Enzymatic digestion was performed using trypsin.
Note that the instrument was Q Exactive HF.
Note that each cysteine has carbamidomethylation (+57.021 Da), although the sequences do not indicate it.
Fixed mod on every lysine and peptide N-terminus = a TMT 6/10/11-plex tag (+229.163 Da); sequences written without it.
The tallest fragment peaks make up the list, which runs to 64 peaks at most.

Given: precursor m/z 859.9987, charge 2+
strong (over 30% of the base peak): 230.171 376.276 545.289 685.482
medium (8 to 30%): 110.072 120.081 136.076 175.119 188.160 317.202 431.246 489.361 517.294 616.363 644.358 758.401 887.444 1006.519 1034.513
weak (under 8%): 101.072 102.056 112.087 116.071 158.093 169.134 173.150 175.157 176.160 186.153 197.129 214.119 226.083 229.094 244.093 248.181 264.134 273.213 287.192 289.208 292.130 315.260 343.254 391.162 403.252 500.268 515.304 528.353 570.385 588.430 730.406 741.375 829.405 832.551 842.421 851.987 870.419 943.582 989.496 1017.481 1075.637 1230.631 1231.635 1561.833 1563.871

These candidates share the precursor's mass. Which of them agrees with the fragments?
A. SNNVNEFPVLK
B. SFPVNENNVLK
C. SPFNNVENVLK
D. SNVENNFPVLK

Best fit: A
Tally of matched b and y ions: 14 for A, 5 for B, 5 for C and 10 for D.

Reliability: near certain, 99%
Fragment assignments:
Imm-E 102.056
Imm-F 120.081
int PV-CO 169.134
int PV 197.129
int NV 214.119
int NE-H2O 226.083
int NN 229.094
tag ion 230.171
int NE 244.093
a1 289.208
b1 317.202
y1 376.276
int NEF 391.162
a2 403.252
b2 431.246
y2 489.361
a3 517.294
b3 545.289
y3 588.430
a4 616.363
b4 644.358
y4 685.482
a5 730.406
b5-NH3 741.375
b5 758.401
y5 832.551
b6-NH3 870.419
b6 887.444
y6-H2O 943.582
a7 1006.519
b7-NH3 1017.481
b7 1034.513
y7 1075.637
b9 1230.631
b9 isotope 1231.635